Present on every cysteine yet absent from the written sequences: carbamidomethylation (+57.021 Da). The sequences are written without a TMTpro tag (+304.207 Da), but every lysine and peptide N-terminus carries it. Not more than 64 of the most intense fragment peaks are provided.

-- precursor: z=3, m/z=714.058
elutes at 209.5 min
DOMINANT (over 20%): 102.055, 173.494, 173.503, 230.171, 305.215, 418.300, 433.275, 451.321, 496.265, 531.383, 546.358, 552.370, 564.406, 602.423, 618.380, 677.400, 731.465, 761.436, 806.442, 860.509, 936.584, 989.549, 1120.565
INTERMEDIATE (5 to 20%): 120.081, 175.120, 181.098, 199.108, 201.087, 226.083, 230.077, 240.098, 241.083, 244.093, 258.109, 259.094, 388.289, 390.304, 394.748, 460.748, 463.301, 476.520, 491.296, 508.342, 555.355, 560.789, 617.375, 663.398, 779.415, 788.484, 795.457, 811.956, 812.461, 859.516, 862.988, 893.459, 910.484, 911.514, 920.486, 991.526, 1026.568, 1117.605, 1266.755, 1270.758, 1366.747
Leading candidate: IAQ[+0.9840]LEEQLDNETK
Confidence: 98%
Mods: deamidation on Q3; Monoisotopic mass: 2139.1556 Da; Cleavages seen: 10 of 12; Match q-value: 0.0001; Protein match: Myosin-9 (Myh9, Q8VDD5); Species: Mus musculus; Neutral mass: 2139.152 Da
Peak identities: 102.055 (Imm-E) | 305.215 (tag ion) | 390.304 (a1) | 418.300 (b1) | 451.321 (y1) | 552.370 (y2) | 618.380 (b3) | 663.398 (y3-H2O) | 731.465 (b4) | 795.457 (y4) | 860.509 (b5) | 893.459 (y5-NH3) | 910.484 (y5) | 989.549 (b6) | 1117.605 (b7)

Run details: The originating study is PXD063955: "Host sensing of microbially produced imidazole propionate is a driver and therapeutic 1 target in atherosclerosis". The sample was prepared from Mus musculus. Enzymatic digestion was performed using trypsin. Spectra were recorded on Orbitrap Fusion using HCD fragmentation.